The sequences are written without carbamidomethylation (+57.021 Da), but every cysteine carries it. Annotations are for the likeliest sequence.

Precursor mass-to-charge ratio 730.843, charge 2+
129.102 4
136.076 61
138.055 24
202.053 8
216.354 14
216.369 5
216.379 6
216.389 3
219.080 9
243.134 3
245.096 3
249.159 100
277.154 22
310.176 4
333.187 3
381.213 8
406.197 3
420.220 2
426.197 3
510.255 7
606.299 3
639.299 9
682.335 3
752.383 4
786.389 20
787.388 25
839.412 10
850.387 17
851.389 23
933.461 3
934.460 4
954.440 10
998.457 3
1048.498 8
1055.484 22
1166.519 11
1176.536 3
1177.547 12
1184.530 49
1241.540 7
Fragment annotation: 129.102 y(1)-H2O | 136.076 immonium Y | 243.134 internal-IE | 249.159 a(2) | 277.154 b(2) | 310.176 y(2) | 381.213 y(3) | 406.197 b(3) | 510.255 y(4) | 639.299 y(5) | 752.383 y(6) | 839.412 y(7) | 954.440 y(8) | 1055.484 y(9) | 1166.519 y(10)-H2O | 1184.530 y(10)
First choice: YIETDSLEEAYK (prob. 0.50); YIETDSIEEAYK (prob. 0.50)
Precursor neutral mass: 1459.671 Da
Another precursor seems to contribute: AM(+15.99)ENFPM(+15.99)WSGTR/2 at m/z 729.81, with 219.080 b(2) | 333.187 y(3) | 420.220 y(4) | 606.299 y(5) | 850.387 y(7)

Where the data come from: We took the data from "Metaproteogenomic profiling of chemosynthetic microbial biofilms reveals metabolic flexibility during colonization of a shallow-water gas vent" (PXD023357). Peptides were generated by digestion with trypsin.